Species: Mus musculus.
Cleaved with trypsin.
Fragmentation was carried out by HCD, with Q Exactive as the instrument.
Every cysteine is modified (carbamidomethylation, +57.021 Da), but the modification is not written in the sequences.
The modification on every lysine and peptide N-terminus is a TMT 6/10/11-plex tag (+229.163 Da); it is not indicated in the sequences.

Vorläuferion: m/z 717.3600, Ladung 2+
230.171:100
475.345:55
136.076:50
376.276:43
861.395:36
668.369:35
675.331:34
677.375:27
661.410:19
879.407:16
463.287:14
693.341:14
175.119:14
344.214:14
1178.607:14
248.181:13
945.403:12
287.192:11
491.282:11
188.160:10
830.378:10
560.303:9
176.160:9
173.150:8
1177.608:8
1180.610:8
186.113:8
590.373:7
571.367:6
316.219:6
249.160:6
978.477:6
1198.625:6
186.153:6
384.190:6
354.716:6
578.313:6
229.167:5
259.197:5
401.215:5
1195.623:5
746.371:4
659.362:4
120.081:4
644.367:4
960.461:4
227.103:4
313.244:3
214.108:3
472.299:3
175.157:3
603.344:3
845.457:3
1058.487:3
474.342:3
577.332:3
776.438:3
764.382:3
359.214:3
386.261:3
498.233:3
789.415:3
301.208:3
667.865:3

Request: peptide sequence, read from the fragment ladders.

The precursor ion at m/z 717.3600 carries charge 2+, so its neutral mass is 1432.705 Da.

y-ion series, C-terminus onward, starting at 19.018 (water plus a proton):
y1 376.276: +357.258 = K(+229.16)
y2 475.345: +99.069 = V
y3 590.373: +115.028 = D
y4 661.410: +71.037 = A
y5 776.438: +115.028 = D
From the last y ion up to MH+: 657.27 = a gap (residues unknown)

The b-ion series, read from the N-terminus, with a start of 1.007 (one proton):
b1 287.192: +286.185 = G with the terminal +229.16
b2 344.214: +57.022 = G
b3 491.282: +147.068 = F

Given the precursor mass, the b ion at 491.282 and the y ion at 776.438 break bonds that are 167.00 apart: S(+79.97)

matched_peptide = GGFS(ph)DADVK; calculated_mass = 1432.701 Da.

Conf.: 0.99
Assigned peaks: {"imm F": 120.08, "tag ion": 230.17, "a1": 259.20, "b1": 287.19, "a2": 316.22, "b2": 344.21, "y1": 376.28, "a3": 463.29, "y2": 475.35, "b3": 491.28, "b4-H3PO4": 560.30, "y3": 590.37, "y4": 661.41, "precursor-H3PO4^2": 668.37, "b5-H3PO4": 675.33, "b6-H3PO4": 746.37, "y5": 776.44, "y6-H3PO4": 845.46, "b7-H3PO4": 861.40, "b8-H3PO4": 960.46}